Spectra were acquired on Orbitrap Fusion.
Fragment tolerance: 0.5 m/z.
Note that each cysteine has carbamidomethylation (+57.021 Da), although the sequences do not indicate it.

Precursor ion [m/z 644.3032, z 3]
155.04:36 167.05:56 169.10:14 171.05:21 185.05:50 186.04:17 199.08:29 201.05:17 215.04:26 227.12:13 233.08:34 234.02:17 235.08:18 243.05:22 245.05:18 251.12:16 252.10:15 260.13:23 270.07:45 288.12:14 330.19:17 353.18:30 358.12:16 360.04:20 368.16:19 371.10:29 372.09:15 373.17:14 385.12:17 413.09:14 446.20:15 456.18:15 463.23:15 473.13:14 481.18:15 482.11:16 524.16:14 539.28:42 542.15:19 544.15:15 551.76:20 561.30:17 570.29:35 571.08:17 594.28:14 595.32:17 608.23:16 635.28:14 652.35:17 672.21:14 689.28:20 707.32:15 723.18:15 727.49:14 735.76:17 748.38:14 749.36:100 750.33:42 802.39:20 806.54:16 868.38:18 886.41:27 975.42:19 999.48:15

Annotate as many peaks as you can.
749.36 y7, 270.07 y2, 539.28 y5, 750.33 y7 13C, 155.04 y1, 233.08 a2, 371.10 b3-H2O, 886.41 y8, 243.05 b2-H2O, 368.16 y3-NH3, 652.35 y6, 385.12 y3, 482.11 y4, 999.48 y9, 635.28 y6-NH3, 672.21 b6-H2O

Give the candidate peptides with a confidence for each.
EMQADDELLHPLGPDDK(+8.01) [confident, 99%]

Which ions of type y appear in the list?
y1, y2, y3, y4, y5, y6, y7, y8 and y9.

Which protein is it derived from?
Serine/threonine-protein kinase RIO2 (RIOK2, Q9BVS4), residues 308 to 324.

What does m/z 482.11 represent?
What appears at m/z 482.11 is y4, namely the last 4 residues (PDDK), charge 1+.